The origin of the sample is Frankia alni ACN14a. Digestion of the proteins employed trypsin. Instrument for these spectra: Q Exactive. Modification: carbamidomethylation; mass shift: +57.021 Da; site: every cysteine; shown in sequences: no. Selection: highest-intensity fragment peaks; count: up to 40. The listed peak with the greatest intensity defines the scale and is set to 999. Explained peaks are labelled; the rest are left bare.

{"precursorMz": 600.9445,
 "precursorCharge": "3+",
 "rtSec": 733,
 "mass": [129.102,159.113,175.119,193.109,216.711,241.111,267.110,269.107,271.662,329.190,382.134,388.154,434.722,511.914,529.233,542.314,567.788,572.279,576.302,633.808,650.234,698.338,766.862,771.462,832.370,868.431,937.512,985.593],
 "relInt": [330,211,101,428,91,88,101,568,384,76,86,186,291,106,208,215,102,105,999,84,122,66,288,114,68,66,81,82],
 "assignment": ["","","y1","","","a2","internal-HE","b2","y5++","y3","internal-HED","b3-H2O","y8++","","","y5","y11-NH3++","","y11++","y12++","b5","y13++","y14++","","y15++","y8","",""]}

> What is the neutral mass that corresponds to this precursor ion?
Evaluating 3 × (m/z − 1.00728) gives 1799.812 Da.

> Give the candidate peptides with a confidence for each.
HMHEDPSVPNDGRPGR (almost certain, 99%)

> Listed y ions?
y1, y3, y5, y8, y11, y12, y13, y14 and y15.

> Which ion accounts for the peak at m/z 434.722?
The ion y8++ gives the peak at m/z 434.722; it corresponds to the last 8 residues (PNDGRPGR), charge 2+.